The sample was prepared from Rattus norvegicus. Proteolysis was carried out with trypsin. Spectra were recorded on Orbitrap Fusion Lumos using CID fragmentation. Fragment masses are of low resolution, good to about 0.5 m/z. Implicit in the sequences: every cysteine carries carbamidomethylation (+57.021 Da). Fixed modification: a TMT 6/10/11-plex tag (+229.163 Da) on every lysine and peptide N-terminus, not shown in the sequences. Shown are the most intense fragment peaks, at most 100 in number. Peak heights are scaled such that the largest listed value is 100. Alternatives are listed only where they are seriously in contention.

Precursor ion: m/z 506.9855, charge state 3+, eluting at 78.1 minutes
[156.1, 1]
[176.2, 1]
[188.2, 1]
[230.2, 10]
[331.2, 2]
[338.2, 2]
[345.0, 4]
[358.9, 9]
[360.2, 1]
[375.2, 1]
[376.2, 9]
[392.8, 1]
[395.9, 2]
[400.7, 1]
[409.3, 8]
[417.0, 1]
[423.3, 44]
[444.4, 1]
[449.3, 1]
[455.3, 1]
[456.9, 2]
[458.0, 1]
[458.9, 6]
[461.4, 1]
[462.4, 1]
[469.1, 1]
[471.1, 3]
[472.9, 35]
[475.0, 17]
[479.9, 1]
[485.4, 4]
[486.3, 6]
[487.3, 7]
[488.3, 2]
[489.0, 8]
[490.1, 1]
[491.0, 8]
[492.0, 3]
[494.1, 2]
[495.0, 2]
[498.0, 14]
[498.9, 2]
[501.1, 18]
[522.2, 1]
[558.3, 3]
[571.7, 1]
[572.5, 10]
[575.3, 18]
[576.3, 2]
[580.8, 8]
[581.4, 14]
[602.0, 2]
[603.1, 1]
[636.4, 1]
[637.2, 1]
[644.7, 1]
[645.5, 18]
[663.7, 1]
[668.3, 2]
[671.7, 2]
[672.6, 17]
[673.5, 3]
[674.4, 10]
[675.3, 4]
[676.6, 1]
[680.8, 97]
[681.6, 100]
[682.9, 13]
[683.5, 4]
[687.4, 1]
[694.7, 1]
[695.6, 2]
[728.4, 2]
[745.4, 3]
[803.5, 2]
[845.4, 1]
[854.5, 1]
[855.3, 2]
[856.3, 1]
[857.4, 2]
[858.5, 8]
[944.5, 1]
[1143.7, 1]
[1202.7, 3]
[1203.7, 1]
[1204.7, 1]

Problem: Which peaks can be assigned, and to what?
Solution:
376.2: y1+ +K
575.3: y3+ +AQ
674.4: y4+ +V
580.8: y6++ +KE
423.3: b3++ +EKE
472.9: b4++ +V
572.5: b6++ +AQ
486.3: y2-H2O+
487.3: y2-NH3+
558.3: y3-NH3+
358.9: b2++ or b1+
501.1: p-H2O+++
488.3: y2-NH3+ 13C
576.3: y3+ 13C
675.3: y4+ 13C

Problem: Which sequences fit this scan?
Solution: EKEVAQK, probability 95%

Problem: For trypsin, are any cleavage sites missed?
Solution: 1 missed, following K2.

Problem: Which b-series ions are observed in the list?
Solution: b3, b4 and b6.